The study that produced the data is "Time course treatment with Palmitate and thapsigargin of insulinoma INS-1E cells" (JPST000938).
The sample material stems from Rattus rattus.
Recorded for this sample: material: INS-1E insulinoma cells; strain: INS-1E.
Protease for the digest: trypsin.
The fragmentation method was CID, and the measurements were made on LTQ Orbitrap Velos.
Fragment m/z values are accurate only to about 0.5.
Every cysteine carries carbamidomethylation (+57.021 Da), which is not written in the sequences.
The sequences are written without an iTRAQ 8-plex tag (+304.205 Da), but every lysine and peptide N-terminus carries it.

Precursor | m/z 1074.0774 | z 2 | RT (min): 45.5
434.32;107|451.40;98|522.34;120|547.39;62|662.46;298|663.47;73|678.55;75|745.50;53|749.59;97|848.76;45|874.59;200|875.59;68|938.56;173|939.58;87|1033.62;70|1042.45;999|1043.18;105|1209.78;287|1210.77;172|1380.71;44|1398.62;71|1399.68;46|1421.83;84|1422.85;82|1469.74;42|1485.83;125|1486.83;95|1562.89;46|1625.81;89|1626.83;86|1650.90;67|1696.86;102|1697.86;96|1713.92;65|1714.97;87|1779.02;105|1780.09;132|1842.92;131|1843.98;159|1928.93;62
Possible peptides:
#1 ELDM(ox)EPYTVAGVAK: 0.99
Modifications: oxidation on M4; Elemental formula: C81[13C]14H155N21[15N]2O30S; Calculated mass: 2146.1441 Da; Precursor mass error: -1.8 ppm; Backbone bonds with an ion: 8 of 13; Protein match: ubiquitinyl hydrolase 1 (Usp9x, A0A0G2K2C7); Neutral mass: 2146.140 Da; Stretches of unproven order: M4-E5, P6-V9, G11-V12
Explained peaks: 434.32 is b1, 451.40 is y1, 522.34 is y2, 547.39 is b2, 662.46 is b3, 663.47 is b3 M+1, 678.55 is y4, 749.59 is y5, 938.56 is b5, 939.58 is b5 M+1, 1209.78 is y9, 1210.77 is y9 M+1, 1380.71 is b9-H2O, 1398.62 is b9, 1399.68 is b9 M+1, 1469.74 is b10, 1485.83 is y11, 1486.83 is y11 M+1, 1625.81 is b12, 1626.83 is b12 M+1, 1696.86 is b13, 1697.86 is b13 M+1, 1713.92 is y13